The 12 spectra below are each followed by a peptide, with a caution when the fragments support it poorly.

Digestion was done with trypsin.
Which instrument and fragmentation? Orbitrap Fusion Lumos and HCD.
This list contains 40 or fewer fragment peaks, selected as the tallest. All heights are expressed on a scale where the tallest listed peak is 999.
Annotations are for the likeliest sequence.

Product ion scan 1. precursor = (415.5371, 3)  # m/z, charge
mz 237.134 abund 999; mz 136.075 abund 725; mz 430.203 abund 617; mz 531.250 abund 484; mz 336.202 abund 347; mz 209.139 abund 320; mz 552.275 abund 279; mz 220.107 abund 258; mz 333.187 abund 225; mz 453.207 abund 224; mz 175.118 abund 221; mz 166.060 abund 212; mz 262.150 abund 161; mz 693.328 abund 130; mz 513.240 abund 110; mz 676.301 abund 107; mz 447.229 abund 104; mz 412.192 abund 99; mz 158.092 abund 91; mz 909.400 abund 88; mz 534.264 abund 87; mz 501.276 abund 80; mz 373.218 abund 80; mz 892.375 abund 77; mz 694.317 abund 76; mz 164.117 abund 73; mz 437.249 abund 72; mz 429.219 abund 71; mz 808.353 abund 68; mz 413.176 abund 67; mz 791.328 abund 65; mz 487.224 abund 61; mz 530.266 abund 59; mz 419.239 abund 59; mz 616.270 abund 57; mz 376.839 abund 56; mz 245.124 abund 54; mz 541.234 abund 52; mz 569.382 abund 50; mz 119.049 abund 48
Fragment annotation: none made
Possible identities: unassigned

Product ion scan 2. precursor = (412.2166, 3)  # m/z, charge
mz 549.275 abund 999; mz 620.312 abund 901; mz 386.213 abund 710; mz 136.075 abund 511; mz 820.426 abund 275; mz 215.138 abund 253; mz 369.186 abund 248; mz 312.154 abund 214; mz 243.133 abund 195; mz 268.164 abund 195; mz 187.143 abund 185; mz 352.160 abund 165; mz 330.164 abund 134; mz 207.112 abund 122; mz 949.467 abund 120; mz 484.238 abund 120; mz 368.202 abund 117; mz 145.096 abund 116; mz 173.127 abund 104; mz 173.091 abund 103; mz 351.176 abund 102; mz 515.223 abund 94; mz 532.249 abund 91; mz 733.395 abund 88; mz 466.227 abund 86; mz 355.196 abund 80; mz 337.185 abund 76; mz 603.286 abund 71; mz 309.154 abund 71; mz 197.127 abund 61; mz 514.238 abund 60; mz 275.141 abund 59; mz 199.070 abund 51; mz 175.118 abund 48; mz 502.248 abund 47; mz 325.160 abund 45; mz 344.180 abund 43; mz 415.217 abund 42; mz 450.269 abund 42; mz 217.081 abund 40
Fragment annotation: 175.118 (y1 +R); 386.213 (y3 +QT(-h2o)); 549.275 (y4 +Y); 275.141 (y4++); 620.312 (y5 +A); 733.395 (y6 +I); 820.426 (y7 +S); 949.467 (y8 +E); 173.091 (b2 +AT); 415.217 (b4 +LE); 502.248 (b5 +S); 368.202 (y3-H2O); 369.186 (y3-NH3); 532.249 (y4-NH3); 603.286 (y5-NH3); 268.164 (b3-H2O); 484.238 (b5-H2O); 145.096 (a2); 187.143 (internal TL-CO); 197.127 (internal TL-H2O); 199.070 (internal ES-H2O); 215.138 (internal TL); 217.081 (internal ES); 243.133 (internal LE); 312.154 (internal LES-H2O); 330.164 (internal LES); 344.180 (internal TLE); 136.075 (imm. Y)
Possible identities:
  ATLESIAYQT(-h2o)R, 90%

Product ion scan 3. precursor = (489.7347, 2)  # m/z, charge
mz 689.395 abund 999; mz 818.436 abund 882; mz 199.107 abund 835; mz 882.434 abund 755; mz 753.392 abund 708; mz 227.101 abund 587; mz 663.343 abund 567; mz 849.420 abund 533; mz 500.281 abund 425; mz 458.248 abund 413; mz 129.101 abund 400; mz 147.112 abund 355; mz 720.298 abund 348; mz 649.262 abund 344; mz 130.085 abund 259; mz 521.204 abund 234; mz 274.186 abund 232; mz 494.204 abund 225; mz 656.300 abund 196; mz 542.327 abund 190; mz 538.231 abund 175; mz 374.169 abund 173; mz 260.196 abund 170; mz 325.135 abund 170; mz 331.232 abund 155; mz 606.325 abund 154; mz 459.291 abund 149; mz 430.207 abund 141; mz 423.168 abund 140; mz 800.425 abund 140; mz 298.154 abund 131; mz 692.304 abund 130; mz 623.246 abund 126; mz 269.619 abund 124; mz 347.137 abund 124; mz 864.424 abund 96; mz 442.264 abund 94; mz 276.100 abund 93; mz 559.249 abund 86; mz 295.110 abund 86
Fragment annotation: none made
Possible identities: no peptide assigned

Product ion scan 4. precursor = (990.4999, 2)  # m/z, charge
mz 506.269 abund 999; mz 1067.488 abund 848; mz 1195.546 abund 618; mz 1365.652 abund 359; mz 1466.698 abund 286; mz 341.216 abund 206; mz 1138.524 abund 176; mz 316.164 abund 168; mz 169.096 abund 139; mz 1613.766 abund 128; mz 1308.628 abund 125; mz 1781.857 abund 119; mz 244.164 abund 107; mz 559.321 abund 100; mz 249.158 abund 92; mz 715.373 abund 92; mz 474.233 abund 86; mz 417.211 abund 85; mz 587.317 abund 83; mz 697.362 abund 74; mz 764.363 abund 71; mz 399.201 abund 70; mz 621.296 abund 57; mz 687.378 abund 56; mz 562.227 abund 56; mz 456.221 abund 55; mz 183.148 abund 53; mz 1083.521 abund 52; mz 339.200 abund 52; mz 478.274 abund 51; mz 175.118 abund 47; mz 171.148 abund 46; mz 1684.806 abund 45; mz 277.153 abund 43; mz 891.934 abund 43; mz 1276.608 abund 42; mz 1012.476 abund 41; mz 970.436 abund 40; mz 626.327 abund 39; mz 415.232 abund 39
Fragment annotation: 175.118 (y1 +R); 506.269 (y4 +PYA); 621.296 (y5 +D); 970.436 (y7 +YW); 1067.488 (y8 +P); 1138.524 (y9 +A); 1195.546 (y10 +G); 1308.628 (y11 +L); 1365.652 (y12 +G); 1466.698 (y13 +T); 1613.766 (y14 +F); 1684.806 (y15 +A); 1781.857 (y16 +P); 171.148 (a2); 169.096 (internal PA); 316.164 (internal PAF); 339.200 (internal LGAP); 415.232 (internal VPAF); 417.211 (internal PAFT); 474.233 (internal PAFTG); 562.227 (internal PYWD); 587.317 (internal PAFTGL)
Possible identities:
  VVPAFTGLGAPYWDPYAR, 99%

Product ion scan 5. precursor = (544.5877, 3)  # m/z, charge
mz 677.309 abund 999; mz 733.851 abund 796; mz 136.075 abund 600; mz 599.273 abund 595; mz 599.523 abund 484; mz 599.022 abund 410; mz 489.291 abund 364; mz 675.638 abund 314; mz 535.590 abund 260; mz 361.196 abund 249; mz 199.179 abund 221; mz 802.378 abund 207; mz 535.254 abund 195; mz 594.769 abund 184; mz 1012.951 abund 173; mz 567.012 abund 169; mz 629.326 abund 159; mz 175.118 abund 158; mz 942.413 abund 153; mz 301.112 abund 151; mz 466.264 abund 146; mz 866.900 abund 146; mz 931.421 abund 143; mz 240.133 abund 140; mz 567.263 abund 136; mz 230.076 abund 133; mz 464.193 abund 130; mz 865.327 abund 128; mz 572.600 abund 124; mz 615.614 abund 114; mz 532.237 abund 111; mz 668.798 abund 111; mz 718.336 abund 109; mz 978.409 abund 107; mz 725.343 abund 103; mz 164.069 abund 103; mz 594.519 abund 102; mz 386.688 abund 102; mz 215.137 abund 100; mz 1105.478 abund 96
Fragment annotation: 466.264 (y4); 629.326 (y5 +Y); 942.413 (y8 +D(-h2o)SE); 1105.478 (y9 +Y); 199.179 (a2); 136.075 (imm. Y)
Possible identities:
  LINDAYD(-h2o)SEYFATK, 15%
  LINDAYDS(-h2o)EYFATK, 15%
  LINDAYDSE(-h2o)YFATK, 10%
  something else, 60%
The fragments leave the site open.

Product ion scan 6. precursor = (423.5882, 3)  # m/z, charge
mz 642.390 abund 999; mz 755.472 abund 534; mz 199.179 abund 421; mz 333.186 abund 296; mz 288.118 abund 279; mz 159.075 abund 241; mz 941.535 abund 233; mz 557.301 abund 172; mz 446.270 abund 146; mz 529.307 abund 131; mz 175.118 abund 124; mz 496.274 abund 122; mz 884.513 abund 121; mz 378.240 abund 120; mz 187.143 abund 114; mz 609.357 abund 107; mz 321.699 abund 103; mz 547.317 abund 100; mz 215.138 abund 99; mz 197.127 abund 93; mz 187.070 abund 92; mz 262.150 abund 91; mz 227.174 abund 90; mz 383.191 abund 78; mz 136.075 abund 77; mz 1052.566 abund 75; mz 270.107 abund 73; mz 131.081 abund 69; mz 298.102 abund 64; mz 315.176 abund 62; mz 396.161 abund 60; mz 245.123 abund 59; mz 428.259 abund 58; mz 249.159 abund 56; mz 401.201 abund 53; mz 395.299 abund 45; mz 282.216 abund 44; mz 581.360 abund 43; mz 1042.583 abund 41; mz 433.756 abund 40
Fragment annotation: 175.118 (y1 +R); 262.150 (y2 +S); 333.186 (y3 +A); 446.270 (y4 +L); 529.307 (y5 +T(-h2o)); 642.390 (y6 +L); 321.699 (y6++); 755.472 (y7 +L); 378.240 (y7++); 884.513 (y8 +E); 941.535 (y9 +G); 1042.583 (y10 +T); 227.174 (b2 +LL); 245.123 (y2-NH3); 315.176 (y3-H2O); 428.259 (y4-H2O); 433.756 (y8-H2O++); 496.274 (b5-H2O); 609.357 (b6-H2O); 199.179 (a2); 131.081 (internal TG-CO); 159.075 (internal TG); 187.070 (internal GE); 187.143 (internal LT-CO); 197.127 (internal LT(-h2o)); 215.138 (internal LT); 270.107 (internal TGE-H2O); 288.118 (internal TGE); 401.201 (internal LTGE)
Possible identities:
  LLTGELLT(-h2o)LASR, 85%
  something else, 15%

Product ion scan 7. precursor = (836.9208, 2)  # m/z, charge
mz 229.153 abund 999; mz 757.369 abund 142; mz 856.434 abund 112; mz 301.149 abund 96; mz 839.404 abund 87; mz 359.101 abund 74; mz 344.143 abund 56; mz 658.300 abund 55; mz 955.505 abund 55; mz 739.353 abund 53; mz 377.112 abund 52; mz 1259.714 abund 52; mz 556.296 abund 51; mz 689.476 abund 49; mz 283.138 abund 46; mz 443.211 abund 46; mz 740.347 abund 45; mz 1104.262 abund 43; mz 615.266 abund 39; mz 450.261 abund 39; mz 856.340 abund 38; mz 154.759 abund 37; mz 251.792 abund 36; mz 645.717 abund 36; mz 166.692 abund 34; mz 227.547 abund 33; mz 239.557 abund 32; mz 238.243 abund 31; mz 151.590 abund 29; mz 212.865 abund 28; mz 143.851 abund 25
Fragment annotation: 229.153 (y2 +PL); 301.149 (b3 +NSV); 658.300 (b6 +IDE); 757.369 (b7 +V); 856.434 (b8 +V); 955.505 (b9 +V); 283.138 (b3-H2O); 739.353 (b7-H2O); 740.347 (b7-NH3); 839.404 (b8-NH3); 344.143 (internal DEV); 359.101 (internal C(cam)DT-H2O); 377.112 (internal C(cam)DT); 443.211 (internal DEVV)
Possible identities:
  NSVIDEVVVC(cam)DTIPL, 90%

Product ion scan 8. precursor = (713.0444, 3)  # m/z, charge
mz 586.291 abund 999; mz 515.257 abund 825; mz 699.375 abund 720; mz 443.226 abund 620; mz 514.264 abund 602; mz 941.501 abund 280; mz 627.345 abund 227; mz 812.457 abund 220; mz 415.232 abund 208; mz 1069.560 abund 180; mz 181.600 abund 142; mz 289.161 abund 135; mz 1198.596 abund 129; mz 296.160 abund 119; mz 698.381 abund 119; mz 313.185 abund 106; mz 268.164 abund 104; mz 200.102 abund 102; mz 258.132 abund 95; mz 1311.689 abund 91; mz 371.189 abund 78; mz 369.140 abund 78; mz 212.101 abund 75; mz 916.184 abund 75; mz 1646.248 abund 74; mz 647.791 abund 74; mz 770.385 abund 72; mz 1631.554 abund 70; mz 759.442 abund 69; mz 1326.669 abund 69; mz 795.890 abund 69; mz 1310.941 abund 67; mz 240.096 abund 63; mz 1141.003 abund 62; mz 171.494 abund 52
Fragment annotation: 289.161 (y2 +NR); 515.257 (y4 +PE); 258.132 (y4++); 586.291 (y5 +A); 699.375 (y6 +I); 812.457 (y7 +L); 941.501 (y8 +E); 1069.560 (y9 +Q); 1198.596 (y10 +E); 1311.689 (y11 +I); 296.160 (b3 +(pyro)-EAI); 443.226 (b4 +F); 514.264 (b5 +A); 627.345 (b6 +L); 698.381 (b7 +A); 268.164 (a3); 415.232 (a4); 200.102 (internal AQ); 313.185 (internal LAQ); 371.189 (internal QIE)
Possible identities:
  (pyro)-EAIFALAQIEQELIAPENR, 70%
  something else, 30%

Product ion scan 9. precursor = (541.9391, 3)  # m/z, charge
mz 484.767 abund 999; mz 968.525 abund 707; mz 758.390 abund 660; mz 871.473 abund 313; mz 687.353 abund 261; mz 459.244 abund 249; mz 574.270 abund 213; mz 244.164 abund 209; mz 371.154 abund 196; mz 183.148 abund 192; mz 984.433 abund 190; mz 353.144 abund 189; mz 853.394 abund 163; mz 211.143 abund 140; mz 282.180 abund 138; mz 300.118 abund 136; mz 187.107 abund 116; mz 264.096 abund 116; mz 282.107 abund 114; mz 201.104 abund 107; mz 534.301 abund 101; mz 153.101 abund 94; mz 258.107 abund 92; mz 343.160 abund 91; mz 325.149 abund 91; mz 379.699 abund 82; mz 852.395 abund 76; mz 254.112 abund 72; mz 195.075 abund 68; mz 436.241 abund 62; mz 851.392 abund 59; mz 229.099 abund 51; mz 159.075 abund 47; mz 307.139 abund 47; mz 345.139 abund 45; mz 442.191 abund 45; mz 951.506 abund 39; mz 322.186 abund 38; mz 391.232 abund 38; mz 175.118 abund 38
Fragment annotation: 175.118 (y1 +R); 322.186 (y2 +F); 459.244 (y3 +H); 574.270 (y4 +D); 687.353 (y5 +I); 758.390 (y6 +A); 379.699 (y6++); 871.473 (y7 +L); 436.241 (y7++); 968.525 (y8 +P); 484.767 (y8++); 534.301 (y9++ +V); 300.118 (b3 +(pyro)-ETS); 371.154 (b4 +A); 442.191 (b5 +A); 951.506 (y8-NH3); 195.075 (b2-H2O); 282.107 (b3-H2O); 353.144 (b4-H2O); 343.160 (a4); 159.075 (internal SA); 183.148 (internal PL-CO); 211.143 (internal PL); 258.107 (internal AAD); 282.180 (internal PLA); 345.139 (internal SAAD)
Possible identities:
  (pyro)-ETSAADVPLAIDHFR, 75%
  something else, 25%

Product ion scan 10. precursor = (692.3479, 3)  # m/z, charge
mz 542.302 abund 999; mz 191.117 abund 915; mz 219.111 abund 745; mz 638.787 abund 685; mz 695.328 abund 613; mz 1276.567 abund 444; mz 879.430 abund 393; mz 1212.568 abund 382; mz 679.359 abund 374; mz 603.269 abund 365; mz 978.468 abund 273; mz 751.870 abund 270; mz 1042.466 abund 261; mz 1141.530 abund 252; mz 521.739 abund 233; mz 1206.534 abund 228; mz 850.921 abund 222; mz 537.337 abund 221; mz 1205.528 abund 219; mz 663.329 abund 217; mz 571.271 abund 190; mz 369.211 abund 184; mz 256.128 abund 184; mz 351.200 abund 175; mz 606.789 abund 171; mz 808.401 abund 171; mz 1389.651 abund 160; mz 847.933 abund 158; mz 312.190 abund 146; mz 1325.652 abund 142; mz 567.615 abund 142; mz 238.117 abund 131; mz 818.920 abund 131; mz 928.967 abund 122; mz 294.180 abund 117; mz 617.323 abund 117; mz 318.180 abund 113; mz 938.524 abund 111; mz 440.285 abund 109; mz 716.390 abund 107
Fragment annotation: 542.302 (y6); 679.359 (y7 +H); 808.401 (y8 +E); 1042.466 (y10 +SM(ox)); 521.739 (y10++); 1205.528 (y11 +Y); 603.269 (y11++); 1276.567 (y12 +A); 638.787 (y12++); 1389.651 (y13 +I); 695.328 (y13++); 751.870 (y14++ +L); 850.921 (y16++ +PT); 879.430 (y17++ +G); 928.967 (y18++ +V); 219.111 (b2 +AF); 318.180 (b3 +V); 978.468 (y10-CH4SO); 1141.530 (y11-CH4SO); 571.271 (y11-CH4SO++); 1212.568 (y12-CH4SO); 606.789 (y12-CH4SO++); 1325.652 (y13-CH4SO); 663.329 (y13-CH4SO++); 818.920 (y16-CH4SO++); 191.117 (a2); 238.117 (internal GPT-H2O); 256.128 (internal GPT); 294.180 (internal PTL-H2O); 312.190 (internal PTL); 369.211 (internal GPTL); 1206.534 (y11 iso1)
Possible identities:
  AFVGPTLIAYSM(ox)EHPGAAAR, 99%

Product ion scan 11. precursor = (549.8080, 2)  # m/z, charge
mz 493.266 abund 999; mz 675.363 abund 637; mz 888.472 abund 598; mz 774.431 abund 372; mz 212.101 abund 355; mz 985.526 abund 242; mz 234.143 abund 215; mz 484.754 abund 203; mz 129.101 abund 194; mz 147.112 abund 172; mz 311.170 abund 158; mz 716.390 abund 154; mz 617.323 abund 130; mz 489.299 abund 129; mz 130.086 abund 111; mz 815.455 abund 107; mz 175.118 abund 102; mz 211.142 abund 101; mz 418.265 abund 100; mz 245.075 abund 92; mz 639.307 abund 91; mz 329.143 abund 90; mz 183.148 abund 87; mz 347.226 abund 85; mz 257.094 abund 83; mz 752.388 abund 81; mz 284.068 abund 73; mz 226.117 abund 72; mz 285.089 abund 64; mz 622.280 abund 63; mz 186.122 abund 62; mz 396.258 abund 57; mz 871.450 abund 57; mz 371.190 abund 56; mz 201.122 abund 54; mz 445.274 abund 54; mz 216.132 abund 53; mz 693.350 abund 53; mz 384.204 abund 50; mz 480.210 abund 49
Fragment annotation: 147.112 (y1 +K); 234.143 (y2 +S); 347.226 (y3 +L); 418.265 (y4 +A); 489.299 (y5 +A); 675.363 (y7 +GE); 774.431 (y8 +V); 888.472 (y9 +N); 985.526 (y10 +P); 493.266 (y10++); 211.142 (b2 +IP); 752.388 (b8); 129.101 (y1-H2O); 130.086 (y1-NH3); 216.132 (y2-H2O); 871.450 (y9-NH3); 484.754 (y10-NH3++); 183.148 (a2); 201.122 (internal LS); 212.101 (internal PN); 311.170 (internal PNV); 329.143 (internal GEAA)
Possible identities:
  IPNVGEAALSK, 99%

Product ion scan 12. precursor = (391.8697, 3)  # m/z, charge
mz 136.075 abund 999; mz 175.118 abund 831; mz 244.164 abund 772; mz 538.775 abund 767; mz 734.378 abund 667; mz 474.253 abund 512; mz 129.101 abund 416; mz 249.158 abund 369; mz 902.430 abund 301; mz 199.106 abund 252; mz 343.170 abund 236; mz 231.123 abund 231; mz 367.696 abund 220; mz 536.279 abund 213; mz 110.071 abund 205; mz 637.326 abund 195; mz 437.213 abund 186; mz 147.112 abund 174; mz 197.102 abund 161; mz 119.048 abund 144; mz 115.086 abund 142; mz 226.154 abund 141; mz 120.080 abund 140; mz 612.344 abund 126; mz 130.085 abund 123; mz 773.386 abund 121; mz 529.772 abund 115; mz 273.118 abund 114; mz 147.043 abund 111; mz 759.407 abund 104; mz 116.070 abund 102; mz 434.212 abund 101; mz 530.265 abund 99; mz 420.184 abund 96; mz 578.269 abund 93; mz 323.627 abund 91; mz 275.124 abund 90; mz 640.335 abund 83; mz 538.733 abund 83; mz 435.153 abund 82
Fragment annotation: 175.118 (y1 +R); 437.213 (y3 +FD); 536.279 (y4 +V); 637.326 (y5 +T); 734.378 (y6 +P); 367.696 (y6++); 474.253 (y8++ +GR); 538.775 (y9++ +E); 273.118 (y2-NH3); 420.184 (y3-NH3); 529.772 (y9-H2O++); 530.265 (y9-NH3++); 199.106 (a2); 343.170 (internal EGR); 120.080 (imm. F)
Possible identities:
  PEGRPTVFDR, 99%